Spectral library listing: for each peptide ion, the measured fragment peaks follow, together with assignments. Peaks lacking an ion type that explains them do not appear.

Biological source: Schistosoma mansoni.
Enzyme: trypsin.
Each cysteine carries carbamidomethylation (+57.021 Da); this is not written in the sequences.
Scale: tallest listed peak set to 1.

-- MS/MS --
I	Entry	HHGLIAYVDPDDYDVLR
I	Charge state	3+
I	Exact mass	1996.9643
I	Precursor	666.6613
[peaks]
175.119,1.00[y1] 275.125,0.51[b2] 288.203,0.19[y2] 328.112,0.19[internal-DPD] 387.271,0.37[y3] 445.228,0.23[b4] 558.316,0.29[b5] 611.344,0.18[b6-18] 629.352,0.58[b6] 780.383,0.58[y6]
792.417,0.36[b7] 895.403,0.32[y7] 992.457,0.92[y8] 1006.492,0.31[b9] 1107.509,0.21[y9]
Certainty: 99%

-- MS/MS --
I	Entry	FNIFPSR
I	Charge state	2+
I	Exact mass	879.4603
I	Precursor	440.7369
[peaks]
70.066,0.27[imm. P] 86.097,0.60[imm. L/I] 87.055,0.03[imm. N] 112.087,0.03[imm. R-17] 120.081,1.00[imm. F] 175.118,0.24[y1] 185.091,0.02[internal-PS] 234.123,0.05[a2] 245.091,0.10[b2-17] 245.125,0.05[y2-17]
262.118,0.24[b2] 341.193,0.03[y3-18] 342.176,0.12[y3-17] 359.203,0.32[y3] 489.243,0.03[y4-17] 506.272,0.25[y4] 619.356,0.17[y5] 716.373,0.02[y6-17] 733.397,0.06[y6]
Certainty: 99%

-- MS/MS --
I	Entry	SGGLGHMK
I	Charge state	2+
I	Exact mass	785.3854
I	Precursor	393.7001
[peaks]
60.045,0.28[a1] 84.081,1.00[imm. K-17] 86.097,0.86[imm. L/I] 110.071,0.62[imm. H] 129.102,0.79[y1-18] 130.086,0.29[y1-17] 145.060,0.13[b2] 147.112,0.29[y1] 202.082,0.05[b3] 228.132,0.05[internal-GGL]
278.153,0.06[y2] 326.128,0.03[internal-GHM] 415.213,0.04[y3] 472.234,0.10[y4] 642.340,0.05[y6]
Certainty: 99%